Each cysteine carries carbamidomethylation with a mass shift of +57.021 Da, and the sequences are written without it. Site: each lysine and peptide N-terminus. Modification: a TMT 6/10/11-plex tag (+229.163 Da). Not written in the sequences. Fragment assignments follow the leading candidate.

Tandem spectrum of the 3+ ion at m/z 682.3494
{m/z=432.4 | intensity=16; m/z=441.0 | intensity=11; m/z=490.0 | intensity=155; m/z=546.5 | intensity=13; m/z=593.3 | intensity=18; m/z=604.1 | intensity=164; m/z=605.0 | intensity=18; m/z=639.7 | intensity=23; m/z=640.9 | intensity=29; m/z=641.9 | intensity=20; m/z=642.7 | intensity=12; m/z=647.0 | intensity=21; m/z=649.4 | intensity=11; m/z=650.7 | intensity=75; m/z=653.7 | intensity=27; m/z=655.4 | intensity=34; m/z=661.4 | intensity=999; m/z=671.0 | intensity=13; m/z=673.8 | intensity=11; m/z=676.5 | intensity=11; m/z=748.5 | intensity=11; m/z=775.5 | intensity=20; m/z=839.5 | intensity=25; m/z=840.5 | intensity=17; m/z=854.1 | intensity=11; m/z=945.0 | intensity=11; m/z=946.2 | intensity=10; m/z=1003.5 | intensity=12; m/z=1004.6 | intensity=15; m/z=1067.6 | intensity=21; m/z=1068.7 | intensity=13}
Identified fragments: y7 = 839.5, y9 +ID = 1067.6, b6(2+) = 490.0, b8(2+) +ID = 604.1, b9(2+) +V = 653.7, y7 M+1 = 840.5, y9 M+1 = 1068.7
Top hit: RYGQEDIDVM(+15.99)GLTFR (confident)
Theoretical neutral mass: 2044.0251 Da | Precursor error: +0.6 ppm | Share of listed intensity explained: 23% | Bond coverage: 3 of 14 | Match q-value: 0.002 | Taxon: Mus musculus | Cleavage: one end was not made by the enzyme

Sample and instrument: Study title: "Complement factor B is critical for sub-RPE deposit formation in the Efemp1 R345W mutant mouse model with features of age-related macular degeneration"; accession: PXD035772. Organism: Mus musculus. The digest was prepared with trypsin. Acquired on Orbitrap Fusion Lumos with CID. Fragments were measured at unit resolution, so match them within 0.5 m/z.